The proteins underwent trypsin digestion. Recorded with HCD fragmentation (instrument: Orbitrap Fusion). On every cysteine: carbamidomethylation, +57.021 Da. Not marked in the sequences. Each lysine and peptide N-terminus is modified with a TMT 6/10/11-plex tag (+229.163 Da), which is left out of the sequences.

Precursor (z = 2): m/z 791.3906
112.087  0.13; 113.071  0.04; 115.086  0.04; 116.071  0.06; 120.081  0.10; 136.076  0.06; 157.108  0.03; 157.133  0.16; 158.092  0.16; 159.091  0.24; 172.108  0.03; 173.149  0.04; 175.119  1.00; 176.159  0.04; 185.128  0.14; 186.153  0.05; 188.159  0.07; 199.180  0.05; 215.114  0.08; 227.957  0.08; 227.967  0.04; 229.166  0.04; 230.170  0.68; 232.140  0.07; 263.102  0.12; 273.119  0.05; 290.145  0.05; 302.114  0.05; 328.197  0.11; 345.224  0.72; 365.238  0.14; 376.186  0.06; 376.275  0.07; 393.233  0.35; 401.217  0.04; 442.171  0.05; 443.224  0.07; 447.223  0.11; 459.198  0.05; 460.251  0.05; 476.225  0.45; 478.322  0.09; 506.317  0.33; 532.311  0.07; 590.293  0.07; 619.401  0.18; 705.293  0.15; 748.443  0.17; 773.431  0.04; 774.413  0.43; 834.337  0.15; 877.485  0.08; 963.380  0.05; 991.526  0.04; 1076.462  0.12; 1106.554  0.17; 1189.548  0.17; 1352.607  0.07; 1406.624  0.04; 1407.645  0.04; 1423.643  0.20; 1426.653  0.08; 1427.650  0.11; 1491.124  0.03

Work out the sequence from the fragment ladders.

The neutral mass is 1580.767 Da for the 2+ precursor at m/z 791.3906.

y series, C-terminal residue first, counted from water plus a proton (19.018):
y1 175.119: +156.101 = R
y2 290.145: +115.026 = D
y3 476.225: +186.080 = W
y? 705.293: +229.068 = a gap that fits D + N (order open)
y? 834.337: +129.044 = E
y? 963.380: +129.043 = E
y? 1076.462: +113.082 = L/I
y? 1189.548: +113.086 = L/I
Last y -> MH+ (whole peptide): 392.23 = Y with the terminal +229.16

b ladder, read from the N-terminal end, beginning with a proton (1.007):
b1 393.233: +392.226 = Y with the terminal +229.16
b2 506.317: +113.084 = L/I
b3 619.401: +113.084 = L/I
b4 748.443: +129.042 = E
b5 877.485: +129.042 = E
b? 991.526: +114.041 = a gap consistent with N, or G + G
b? 1106.554: +115.028 = D
Step from the last b ion to MH+ less water: 457.21 = an unread stretch

The steps fix YLLEE(114.041 Da)DWDR, where a mass stands for residues that they leave open. L stands for leucine or isoleucine, which have the same mass.

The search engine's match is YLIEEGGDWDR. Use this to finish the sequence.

114.041 Da is GG, whose residues add up to 114.043.
Its calculated mass is 1580.767 Da, and the precursor gives 1580.767.

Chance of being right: 99%
Peak annotations: 112.087 imm R-NH3; 136.076 imm Y; 157.108 y1-H2O; 158.092 y1-NH3; 159.091 imm W; 175.119 y1; 230.170 intact tag; 273.119 y2-NH3; 290.145 y2; 302.114 int. DW; 365.238 a1; 393.233 b1; 459.198 y3-NH3; 476.225 y3; 478.322 a2; 506.317 b2; 619.401 b3; 705.293 y6; 748.443 b4; 834.337 y7; 877.485 b5; 963.380 y8; 991.526 b7; 1076.462 y9; 1106.554 b8; 1189.548 y10